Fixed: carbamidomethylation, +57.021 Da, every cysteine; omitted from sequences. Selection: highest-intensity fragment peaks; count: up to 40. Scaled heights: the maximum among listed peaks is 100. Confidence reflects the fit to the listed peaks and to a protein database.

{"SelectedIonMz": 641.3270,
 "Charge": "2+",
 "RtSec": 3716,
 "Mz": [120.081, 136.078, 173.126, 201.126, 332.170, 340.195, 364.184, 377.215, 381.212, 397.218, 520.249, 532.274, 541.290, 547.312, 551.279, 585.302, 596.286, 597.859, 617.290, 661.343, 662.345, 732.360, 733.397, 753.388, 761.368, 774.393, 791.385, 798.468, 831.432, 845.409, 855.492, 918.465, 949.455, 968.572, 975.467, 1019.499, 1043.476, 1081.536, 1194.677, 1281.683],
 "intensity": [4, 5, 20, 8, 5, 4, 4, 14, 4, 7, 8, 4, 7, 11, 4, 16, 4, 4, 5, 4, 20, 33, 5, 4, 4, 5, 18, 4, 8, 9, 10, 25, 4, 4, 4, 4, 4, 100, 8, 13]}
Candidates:
  TVYSVFGFSFK 99%
Molecular formula: C64H88N12O16
Calculated mass: 1280.6441 Da
Mass error: -3.6 ppm
Explained intensity: 54%
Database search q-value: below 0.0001
Order taken from the database: T1-V2, G7-F8, S9-K11
Labelled peaks:
mz,ion
381.212,y3
585.302,y5
732.360,y6
831.432,y7
918.465,y8
1081.536,y9
201.126,b2
364.184,b3
532.274,b5-H2O
173.126,a2
120.081,immonium F
136.078,immonium Y
Likely co-fragmented peptide: LENYPIPELGPNDVLLK (3+, m/z 642.02): b5 617.290, y7 798.468, y8 855.492, y9 968.572

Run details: Peptides were produced with trypsin as the protease.